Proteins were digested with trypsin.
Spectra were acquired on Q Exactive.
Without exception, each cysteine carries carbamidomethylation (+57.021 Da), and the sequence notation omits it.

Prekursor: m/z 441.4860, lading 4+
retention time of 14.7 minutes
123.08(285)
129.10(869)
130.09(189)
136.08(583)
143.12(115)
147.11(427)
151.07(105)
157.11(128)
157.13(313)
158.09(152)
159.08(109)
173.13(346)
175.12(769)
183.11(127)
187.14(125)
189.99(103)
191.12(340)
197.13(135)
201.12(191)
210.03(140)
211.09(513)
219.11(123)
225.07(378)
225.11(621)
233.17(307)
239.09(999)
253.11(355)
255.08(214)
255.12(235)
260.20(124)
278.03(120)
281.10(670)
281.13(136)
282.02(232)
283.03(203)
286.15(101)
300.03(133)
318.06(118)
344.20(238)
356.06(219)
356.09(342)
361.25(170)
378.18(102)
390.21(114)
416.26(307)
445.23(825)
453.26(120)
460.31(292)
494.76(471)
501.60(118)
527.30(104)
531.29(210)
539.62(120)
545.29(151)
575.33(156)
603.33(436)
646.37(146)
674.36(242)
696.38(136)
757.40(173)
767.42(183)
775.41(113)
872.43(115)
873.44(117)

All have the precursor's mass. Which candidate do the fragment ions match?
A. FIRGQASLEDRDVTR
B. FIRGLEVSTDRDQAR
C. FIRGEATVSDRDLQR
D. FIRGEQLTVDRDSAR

Answer: C

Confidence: high
Explained peaks: y1 175.12, y3 416.26, y4 531.29, y5^2+ 344.20, y7^2+ 445.23, y8^2+ 494.76, y9^2+ 545.29, y13^3+ 501.60, b5 603.33, b6 674.36, b7 775.41, y1-H2O 157.11, y1-NH3 158.09, y2-NH3 286.15, y7-NH3 872.43, b7-H2O 757.40, a2 233.17, a5 575.33, a6 646.37, y7-NH3 isotope 873.44